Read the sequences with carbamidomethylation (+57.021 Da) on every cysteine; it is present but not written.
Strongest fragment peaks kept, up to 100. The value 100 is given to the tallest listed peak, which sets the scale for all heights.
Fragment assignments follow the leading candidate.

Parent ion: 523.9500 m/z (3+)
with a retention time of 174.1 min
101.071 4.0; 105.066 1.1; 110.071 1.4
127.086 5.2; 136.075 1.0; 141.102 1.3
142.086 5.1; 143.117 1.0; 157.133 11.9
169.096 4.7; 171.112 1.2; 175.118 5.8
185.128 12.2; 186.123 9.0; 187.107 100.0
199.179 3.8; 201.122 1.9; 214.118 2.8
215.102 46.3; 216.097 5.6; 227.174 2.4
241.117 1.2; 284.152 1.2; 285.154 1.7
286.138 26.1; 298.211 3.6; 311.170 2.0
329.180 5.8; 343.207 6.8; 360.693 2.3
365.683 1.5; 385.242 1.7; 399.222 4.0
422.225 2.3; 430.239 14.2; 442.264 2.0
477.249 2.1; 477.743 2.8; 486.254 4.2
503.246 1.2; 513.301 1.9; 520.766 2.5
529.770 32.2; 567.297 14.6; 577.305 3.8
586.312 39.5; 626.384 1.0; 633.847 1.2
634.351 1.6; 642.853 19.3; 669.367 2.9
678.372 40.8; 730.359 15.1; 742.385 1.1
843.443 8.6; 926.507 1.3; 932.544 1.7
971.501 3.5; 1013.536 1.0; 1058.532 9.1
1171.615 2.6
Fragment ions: 101.071 [immonium Q], 110.071 [immonium H], 136.075 [immonium Y], 141.102 [int PA-28], 143.117 [int VA-28], 157.133 [int AL-28], 169.096 [int PA], 171.112 [int VA], 175.118 [y1], 185.128 [int AL], 187.107 [a2], 199.179 [int LL-28], 201.122 [int LS], 215.102 [b2], 216.097 [int SQ], 227.174 [int LL], 284.152 [y5^2], 286.138 [b3], 298.211 [int ALL], 311.170 [int LSQ-18], 329.180 [int LSQ], 343.207 [y3], 365.683 [y6^2], 385.242 [int ALLS], 399.222 [b4], 422.225 [y7^2], 430.239 [y4], 442.264 [int LLSQ], 477.249 [y8-18^2], 477.743 [y8-17^2], 486.254 [y8^2], 520.766 [y9-18^2], 529.770 [y9^2], 567.297 [y5], 577.305 [y10-18^2], 586.312 [y10^2], 633.847 [y11-18^2], 634.351 [y11-18^2 isotope], 642.853 [y11^2], 669.367 [y12-18^2], 678.372 [y12^2], 730.359 [y6], 843.443 [y7], 971.501 [y8], 1058.532 [y9], 1171.615 [y10]
Peptide call: N[Deamidated]VALLSQLYHSPAR (99%)
PTMs: deamidation on N1
Formula: C70H112N20O21
Intensity explained: 93%
Bonds covered: 11 of 13
Protein: ELAV-like protein 1 (ELAVL1, Q15717)
Residues: 192-205
Measured neutral mass: 1568.828 Da
Residues whose order the peaks leave open: N1-V2, P12-A13

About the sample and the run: Sample species: Homo sapiens. Sample details: strain: K562; material: nuclei; treatment: UV crosslinking; dose: 0.4 J/cm2 UVC; extract: serial poly(A) RNA interactome capture; method: nanoLC-MS/MS Q Exactive Plus, data-dependent; fraction: strong anion exchange pH 11. Cleavage enzyme: trypsin. Fragmented by HCD.